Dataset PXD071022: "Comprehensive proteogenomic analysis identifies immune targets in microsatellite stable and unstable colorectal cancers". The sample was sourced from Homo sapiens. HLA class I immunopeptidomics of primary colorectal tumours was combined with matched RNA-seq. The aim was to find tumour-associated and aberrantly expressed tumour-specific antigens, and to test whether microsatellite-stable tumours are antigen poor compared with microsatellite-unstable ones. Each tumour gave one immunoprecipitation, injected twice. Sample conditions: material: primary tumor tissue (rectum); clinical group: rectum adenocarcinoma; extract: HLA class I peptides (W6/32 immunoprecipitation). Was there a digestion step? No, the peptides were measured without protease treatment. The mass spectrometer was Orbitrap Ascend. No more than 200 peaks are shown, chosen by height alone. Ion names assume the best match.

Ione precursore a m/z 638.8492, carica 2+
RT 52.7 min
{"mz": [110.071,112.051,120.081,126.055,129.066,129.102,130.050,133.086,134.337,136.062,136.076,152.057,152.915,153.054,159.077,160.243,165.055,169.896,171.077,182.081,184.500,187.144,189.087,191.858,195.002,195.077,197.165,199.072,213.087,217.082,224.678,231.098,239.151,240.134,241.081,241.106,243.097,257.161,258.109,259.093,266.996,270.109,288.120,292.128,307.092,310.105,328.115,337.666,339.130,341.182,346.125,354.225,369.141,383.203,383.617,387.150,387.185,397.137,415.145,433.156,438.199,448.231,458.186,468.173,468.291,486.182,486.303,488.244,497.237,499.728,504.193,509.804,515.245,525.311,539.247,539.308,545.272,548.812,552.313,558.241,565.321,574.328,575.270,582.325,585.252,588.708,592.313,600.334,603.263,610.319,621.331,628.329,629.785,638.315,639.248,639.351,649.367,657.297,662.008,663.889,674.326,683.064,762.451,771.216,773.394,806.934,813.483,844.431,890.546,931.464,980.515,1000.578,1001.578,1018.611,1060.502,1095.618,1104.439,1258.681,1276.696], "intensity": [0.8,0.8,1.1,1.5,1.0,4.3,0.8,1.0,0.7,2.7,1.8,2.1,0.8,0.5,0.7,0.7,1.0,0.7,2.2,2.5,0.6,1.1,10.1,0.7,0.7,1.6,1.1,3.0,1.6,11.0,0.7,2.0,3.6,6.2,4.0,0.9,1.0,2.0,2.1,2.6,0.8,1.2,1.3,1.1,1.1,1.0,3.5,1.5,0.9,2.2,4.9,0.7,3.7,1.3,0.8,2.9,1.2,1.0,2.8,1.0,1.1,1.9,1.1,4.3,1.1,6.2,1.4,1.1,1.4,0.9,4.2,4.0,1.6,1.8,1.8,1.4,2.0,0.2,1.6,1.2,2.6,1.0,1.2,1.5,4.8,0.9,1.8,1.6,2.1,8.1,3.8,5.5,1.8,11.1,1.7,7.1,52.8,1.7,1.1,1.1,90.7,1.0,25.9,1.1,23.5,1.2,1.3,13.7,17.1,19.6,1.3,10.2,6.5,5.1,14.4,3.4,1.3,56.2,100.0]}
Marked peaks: 136.076 is Imm-Y, 182.081 is y1, 231.098 is a2, 241.081 is b2-H2O, 259.093 is b2, 369.141 is b3-H2O, 387.150 is b3, 468.291 is internal LPRT, 497.237 is b4-H2O, 509.804 is y8++, 515.245 is b4, 539.308 is b9-H2O++, 552.313 is y4, 565.321 is y9-H2O++, 574.328 is y9++, 600.334 is a5, 610.319 is b5-H2O, 628.329 is b5, 649.367 is y5, 762.451 is y6, 890.546 is y7, 1018.611 is y8, 1095.618 is b9, 1276.696 is precursor
Rank 1: EEQKLPRTLY
Confidence: secure
Alternative assignments: none found
Calculated monoisotopic mass: 1275.6823 Da; Mass error: +1.2 ppm; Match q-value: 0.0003; Protein match: Leukocyte immunoglobulin-like receptor subfamily B member 5 (LILRB5, O75023); Residues: 158-167; Taxon: Homo sapiens; Neutral mass: 1275.684 Da; Residues the ladder does not order: R7-L9